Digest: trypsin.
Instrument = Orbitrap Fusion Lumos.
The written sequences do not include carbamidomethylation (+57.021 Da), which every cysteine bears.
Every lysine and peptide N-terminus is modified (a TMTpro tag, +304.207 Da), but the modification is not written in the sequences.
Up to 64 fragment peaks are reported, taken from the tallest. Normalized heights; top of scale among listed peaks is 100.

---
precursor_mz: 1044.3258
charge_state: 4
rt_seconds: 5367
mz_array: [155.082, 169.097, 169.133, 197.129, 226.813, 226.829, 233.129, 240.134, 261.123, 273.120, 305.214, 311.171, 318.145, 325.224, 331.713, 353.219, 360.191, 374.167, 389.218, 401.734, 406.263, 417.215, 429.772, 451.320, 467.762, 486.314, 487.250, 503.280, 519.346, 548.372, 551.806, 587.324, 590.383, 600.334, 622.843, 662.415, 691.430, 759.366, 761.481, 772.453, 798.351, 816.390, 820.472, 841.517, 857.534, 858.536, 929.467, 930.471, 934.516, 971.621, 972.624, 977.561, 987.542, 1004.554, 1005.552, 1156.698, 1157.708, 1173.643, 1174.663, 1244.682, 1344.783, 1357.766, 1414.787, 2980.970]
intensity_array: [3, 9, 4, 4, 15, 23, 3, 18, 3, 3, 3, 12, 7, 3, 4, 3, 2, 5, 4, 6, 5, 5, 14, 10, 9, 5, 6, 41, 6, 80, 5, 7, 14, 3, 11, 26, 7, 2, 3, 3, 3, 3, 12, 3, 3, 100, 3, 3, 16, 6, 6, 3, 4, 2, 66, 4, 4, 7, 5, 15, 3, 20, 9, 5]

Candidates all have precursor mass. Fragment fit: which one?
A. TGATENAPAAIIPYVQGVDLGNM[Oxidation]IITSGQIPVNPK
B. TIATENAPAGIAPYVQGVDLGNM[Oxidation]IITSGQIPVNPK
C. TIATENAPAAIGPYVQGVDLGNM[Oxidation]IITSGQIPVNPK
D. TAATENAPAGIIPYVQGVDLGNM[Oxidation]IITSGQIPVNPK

C, TIATENAPAAIGPYVQGVDLGNM[Oxidation]IITSGQIPVNPK. Matching b and y ions: 13 for A, 20 for B, 22 for C and 13 for D.

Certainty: 0.99
Peak labels: int. GP = 155.082, int. AP = 169.097, int. PV-CO = 169.133, int. PV = 197.129, int. PY-CO = 233.129, int. APA = 240.134, int. PY = 261.123, int. SGQ = 273.120, intact tag = 305.214, int. PVN = 311.171, int. GPY = 318.145, y3++ = 331.713, int. PAAI = 353.219, int. PYV = 360.191, int. TSGQ = 374.167, b1+ = 406.263, int. GPYV = 417.215, y5++ = 429.772, y1+ = 451.320, y6++ = 486.314, b2+ = 519.346, y2+ = 548.372, b3+ = 590.383, y3+ = 662.415, b4+ = 691.430, y4+ = 761.481, b5+ = 820.472, y5-NH3+ = 841.517, y5+ = 858.536, b6+ = 934.516, y6+ = 971.621, y6+ isotope = 972.624, a7+ = 977.561, b7-H2O+ = 987.542, b7+ = 1005.552, y8+ = 1156.698, y8+ isotope = 1157.708, b9+ = 1173.643, b10+ = 1244.682, y10+ = 1344.783, b11+ = 1357.766, b12+ = 1414.787